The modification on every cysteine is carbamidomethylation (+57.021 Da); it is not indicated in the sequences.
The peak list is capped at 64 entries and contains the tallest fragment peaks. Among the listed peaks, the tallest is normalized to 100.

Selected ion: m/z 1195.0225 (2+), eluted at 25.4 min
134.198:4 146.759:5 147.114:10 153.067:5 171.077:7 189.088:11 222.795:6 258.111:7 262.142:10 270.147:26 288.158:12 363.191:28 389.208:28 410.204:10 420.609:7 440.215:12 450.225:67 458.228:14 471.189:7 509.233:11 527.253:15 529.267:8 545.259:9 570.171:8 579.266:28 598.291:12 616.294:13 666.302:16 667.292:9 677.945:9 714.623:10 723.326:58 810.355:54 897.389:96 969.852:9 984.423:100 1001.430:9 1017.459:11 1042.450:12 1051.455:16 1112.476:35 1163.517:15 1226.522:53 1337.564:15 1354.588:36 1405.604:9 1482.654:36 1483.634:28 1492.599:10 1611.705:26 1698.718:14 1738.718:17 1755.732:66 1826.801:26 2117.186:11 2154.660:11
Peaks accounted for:
y1+: 147.114
y2+: 262.142
y3+: 363.191
y4+: 450.225
y5+: 579.266
y6+: 666.302
y7+: 723.326
y8+: 810.355
y9+: 897.389
y10+: 984.423
y11+: 1112.476
y12+: 1226.522
y13+: 1354.588
y14+: 1482.654
y15+: 1611.705
y16+: 1698.718
y17+: 1755.732
y18+: 1826.801
y21++: 1051.455
b2+: 189.088
b3+: 288.158
b4+: 389.208
b12+: 1163.517
y13-NH3+: 1337.564
y17-NH3+: 1738.718
y21-H2O++: 1042.450
b2-H2O+: 171.077
b3-H2O+: 270.147
b5-H2O+: 458.228
b6-H2O+: 545.259
b7-H2O+: 616.294
b11-H2O+: 1017.459
internal-EQ: 258.111
Assignment: STVTSSAGSEQQNQSSSGSESTDK
Reliability: 99%
Modifications: none
Calculated monoisotopic mass: 2388.0161 Da
Precursor mass error: +6.0 ppm
Share of listed intensity explained: 81%
Taxon: Homo sapiens
Measured neutral mass: 2388.030 Da

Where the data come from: The sample was obtained from Homo sapiens. The peptide ions were fragmented by HCD.